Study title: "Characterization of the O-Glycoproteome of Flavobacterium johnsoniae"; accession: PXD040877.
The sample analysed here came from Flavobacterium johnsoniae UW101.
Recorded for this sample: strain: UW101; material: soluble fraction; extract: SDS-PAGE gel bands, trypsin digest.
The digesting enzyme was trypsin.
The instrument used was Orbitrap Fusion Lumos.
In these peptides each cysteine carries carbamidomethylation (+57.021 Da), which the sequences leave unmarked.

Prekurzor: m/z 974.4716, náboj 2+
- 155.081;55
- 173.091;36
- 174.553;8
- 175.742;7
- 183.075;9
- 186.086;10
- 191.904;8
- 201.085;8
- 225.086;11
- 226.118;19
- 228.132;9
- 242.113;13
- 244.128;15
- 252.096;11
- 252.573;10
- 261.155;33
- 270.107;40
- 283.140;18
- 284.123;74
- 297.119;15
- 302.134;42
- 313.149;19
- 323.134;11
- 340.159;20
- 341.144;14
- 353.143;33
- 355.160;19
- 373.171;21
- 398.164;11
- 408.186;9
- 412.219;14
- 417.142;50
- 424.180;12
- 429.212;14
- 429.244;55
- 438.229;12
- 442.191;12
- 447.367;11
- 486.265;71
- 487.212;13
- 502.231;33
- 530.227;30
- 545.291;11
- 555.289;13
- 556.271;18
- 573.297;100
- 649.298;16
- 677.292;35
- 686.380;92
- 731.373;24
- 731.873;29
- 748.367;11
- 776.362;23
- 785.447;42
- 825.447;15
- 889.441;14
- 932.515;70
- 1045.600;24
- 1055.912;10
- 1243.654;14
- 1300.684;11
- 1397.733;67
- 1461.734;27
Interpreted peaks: 155.081 b2-H2O | 173.091 b2 | 183.075 internal EA-H2O | 186.086 internal AN | 201.085 internal EA | 226.118 internal GPA | 242.113 internal SGP | 244.128 y2-NH3 | 261.155 y2 | 270.107 internal PGD | 283.140 internal ANP | 284.123 b3-H2O | 302.134 b3 | 313.149 internal SGPA | 340.159 internal ANPG | 355.160 b4-H2O | 373.171 b4 | 412.219 y4-NH3 | 417.142 internal PGDM[Oxidation] | 429.244 y4 | 486.265 y5 | 487.212 b5 | 530.227 internal PGDM[Oxidation]I | 555.289 y6-H2O | 556.271 y6-NH3 | 573.297 y6 | 677.292 internal PGDM[Oxidation]IF | 686.380 y7 | 731.373 y14++ | 731.873 y14++ isotope | 785.447 y8 | 932.515 y9 | 1045.600 y10 | 1300.684 y13-CH4SO | 1397.733 y14-CH4SO | 1461.734 y14
Sequences that fit:
* ATEANPGDM[Oxidation]IFVLSGPANK (99%)
Cleavages seen: 12 of 18; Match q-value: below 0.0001; Precursor neutral mass: 1946.929 Da